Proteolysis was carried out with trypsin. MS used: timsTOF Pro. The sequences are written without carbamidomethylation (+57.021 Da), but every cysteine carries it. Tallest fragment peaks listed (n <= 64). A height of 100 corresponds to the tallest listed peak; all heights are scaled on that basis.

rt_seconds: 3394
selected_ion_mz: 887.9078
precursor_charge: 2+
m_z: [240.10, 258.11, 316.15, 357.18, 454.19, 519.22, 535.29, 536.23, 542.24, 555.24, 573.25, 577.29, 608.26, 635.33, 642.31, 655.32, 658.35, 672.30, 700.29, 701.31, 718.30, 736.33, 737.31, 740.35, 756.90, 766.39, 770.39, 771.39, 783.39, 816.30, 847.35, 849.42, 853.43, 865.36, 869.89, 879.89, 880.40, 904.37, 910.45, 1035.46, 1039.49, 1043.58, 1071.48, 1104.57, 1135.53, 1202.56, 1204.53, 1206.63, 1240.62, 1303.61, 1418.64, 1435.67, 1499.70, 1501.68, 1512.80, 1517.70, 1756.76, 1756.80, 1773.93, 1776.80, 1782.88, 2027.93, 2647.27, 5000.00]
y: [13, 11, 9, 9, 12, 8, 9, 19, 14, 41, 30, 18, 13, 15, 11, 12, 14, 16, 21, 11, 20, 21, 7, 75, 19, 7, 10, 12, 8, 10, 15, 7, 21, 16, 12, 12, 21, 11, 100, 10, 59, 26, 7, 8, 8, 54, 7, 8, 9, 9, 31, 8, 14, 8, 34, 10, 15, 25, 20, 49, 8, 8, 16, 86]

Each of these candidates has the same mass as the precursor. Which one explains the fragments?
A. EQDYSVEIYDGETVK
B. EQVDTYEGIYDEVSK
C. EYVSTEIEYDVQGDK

EQVDTYEGIYDEVSK, choice B. A count of matched b and y ions gives 2 for A, 14 for B and 0 for C.

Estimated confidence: very high
Annotated peaks: {"240.10": "b2-H2O+", "258.11": "b2+", "316.15": "int. VDT", "357.18": "b3+", "454.19": "b4-H2O+", "555.24": "b5-H2O+", "573.25": "b5+", "577.29": "y5+", "701.31": "y12-NH3++", "718.30": "b6-H2O+", "740.35": "y6+", "847.35": "b7-H2O+", "853.43": "y7+", "865.36": "b7+", "904.37": "b8-H2O+", "910.45": "y8+", "1035.46": "b9+", "1039.49": "y9+", "1202.56": "y10+", "1303.61": "y11+", "1418.64": "y12+", "1499.70": "y13-H2O+", "1517.70": "y13+"}